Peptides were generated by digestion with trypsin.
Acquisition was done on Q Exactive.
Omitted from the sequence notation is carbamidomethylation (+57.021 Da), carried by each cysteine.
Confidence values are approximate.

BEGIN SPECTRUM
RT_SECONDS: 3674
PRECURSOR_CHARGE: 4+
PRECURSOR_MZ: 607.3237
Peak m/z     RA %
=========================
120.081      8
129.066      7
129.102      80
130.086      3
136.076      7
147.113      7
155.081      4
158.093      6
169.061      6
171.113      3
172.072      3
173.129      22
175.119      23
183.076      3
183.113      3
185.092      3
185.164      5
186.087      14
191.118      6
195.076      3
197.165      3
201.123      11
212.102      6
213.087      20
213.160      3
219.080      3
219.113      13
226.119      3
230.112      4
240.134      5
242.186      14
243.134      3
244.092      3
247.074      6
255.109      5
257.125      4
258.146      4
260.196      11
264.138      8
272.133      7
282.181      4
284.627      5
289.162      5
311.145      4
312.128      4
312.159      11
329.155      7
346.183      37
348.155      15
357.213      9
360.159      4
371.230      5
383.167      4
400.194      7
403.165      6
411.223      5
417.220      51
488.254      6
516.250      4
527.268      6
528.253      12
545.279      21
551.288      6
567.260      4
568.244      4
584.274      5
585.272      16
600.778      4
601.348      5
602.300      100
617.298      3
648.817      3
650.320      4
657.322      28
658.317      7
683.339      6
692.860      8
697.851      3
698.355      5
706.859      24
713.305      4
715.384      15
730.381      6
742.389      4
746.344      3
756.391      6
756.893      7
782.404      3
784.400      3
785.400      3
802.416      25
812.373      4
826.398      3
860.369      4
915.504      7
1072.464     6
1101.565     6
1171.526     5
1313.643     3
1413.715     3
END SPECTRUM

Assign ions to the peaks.
129.066 is internal AG, 158.093 is y1-NH3, 171.113 is internal IG, 172.072 is internal GN, 173.129 is internal LS-CO, 175.119 is y1, 183.113 is internal LS-H2O, 185.092 is internal PD-CO, 185.164 is internal VL-CO, 186.087 is internal GQ, 201.123 is internal LS, 212.102 is internal NP, 213.087 is internal PD, 213.160 is internal VL, 219.080 is internal DM-CO, 240.134 is internal EK-H2O, 242.186 is b2, 243.134 is internal IE, 244.092 is internal EN, 247.074 is internal DM, 257.125 is internal GQA, 258.146 is internal EK, 272.133 is y2-NH3, 289.162 is y2, 329.155 is y3-NH3, 346.183 is y3, 357.213 is b3, 360.159 is internal DMI, 371.230 is internal IEK, 400.194 is y4-NH3, 411.223 is internal PDVV, 417.220 is y4, 488.254 is b4, 528.253 is y5-NH3, 545.279 is y5, 551.288 is b9 2+, 585.272 is y6-NH3, 602.300 is y6, 648.817 is b11-NH3 2+, 657.322 is b11 2+, 697.851 is b12-H2O 2+, 698.355 is y7-NH3, 706.859 is b12 2+, 715.384 is y7, 730.381 is b6, 756.391 is b13 2+, 756.893 is b13 2+ isotope, 784.400 is y8-H2O, 802.416 is y8, 915.504 is y9, 1101.565 is b9, 1313.643 is b11

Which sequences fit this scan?
IKDMIEKENPDVVLSIGQAGNR (confidence 98%)

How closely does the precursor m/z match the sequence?
The theoretical m/z is 607.3232, which gives an error of +0.9 ppm.

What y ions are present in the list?
y1, y2, y3, y4, y5, y6, y7, y8 and y9.

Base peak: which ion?
That's y6 at m/z 602.300, in other words the last 6 residues (GQAGNR), charge 1+.

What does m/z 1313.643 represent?
m/z 1313.643, ion b11, the first 11 residues (IKDMIEKENPD), charge 1+.